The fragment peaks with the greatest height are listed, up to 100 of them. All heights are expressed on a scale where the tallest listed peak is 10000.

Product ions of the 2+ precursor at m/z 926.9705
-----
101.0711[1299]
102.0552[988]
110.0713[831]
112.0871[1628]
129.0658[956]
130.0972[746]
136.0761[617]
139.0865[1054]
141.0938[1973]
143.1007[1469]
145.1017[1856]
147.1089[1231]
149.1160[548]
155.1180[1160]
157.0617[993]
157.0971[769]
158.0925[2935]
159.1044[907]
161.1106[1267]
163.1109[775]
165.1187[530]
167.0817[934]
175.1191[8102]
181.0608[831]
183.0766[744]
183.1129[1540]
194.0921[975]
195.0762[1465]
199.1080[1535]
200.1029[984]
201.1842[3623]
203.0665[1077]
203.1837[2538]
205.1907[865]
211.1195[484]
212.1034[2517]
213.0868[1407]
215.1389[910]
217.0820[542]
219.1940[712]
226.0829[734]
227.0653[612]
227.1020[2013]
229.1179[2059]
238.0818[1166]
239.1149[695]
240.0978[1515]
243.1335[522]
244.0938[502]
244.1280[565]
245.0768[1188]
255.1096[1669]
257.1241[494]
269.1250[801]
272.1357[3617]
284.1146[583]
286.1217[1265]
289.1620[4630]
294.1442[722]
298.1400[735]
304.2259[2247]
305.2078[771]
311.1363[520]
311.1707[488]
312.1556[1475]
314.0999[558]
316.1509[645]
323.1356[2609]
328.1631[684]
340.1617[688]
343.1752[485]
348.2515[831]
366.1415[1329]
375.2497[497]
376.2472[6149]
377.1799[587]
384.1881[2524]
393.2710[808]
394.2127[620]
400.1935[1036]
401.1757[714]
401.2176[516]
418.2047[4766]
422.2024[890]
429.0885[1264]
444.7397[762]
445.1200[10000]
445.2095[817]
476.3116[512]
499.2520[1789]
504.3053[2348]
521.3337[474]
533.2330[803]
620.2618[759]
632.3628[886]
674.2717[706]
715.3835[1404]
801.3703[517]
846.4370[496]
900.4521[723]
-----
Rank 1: [iTRAQ8plex]-AQQM[Oxidation]VEILSDENR, 99%
Mods: an iTRAQ 8-plex tag on the N-terminus and oxidation on M4
Formula: C69[13C]7H129N22[15N]O28S
Calculated monoisotopic mass: 1851.9303 Da
Intensity explained: 32%
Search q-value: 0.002
Protein match: Angiomotin (Amot, A0A0G2JX94)
Protein positions: 413-425
Observed mass: 1851.926 Da
Identified fragments: Imm-Q (101.07), Imm-E (102.06), Imm-R-NH3 (112.09), y1-NH3 (158.09), y1 (175.12), y2-NH3 (272.14), y2 (289.16), int LSD-H2O (298.14), cleaved tag (305.21), int LSD (316.15), a1 (348.25), b1 (376.25), y3-H2O (400.19), y3-NH3 (401.18), y3 (418.20), a2 (476.31), b2 (504.31), y4 (533.23), y5 (620.26), b3 (632.36), y7 (846.44)

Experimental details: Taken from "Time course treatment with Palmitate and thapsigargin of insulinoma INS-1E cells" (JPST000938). Species: Rattus rattus. The sample: material: INS-1E insulinoma cells; strain: INS-1E. Protease for the digest: trypsin. Which instrument and fragmentation? LTQ Orbitrap Velos and HCD.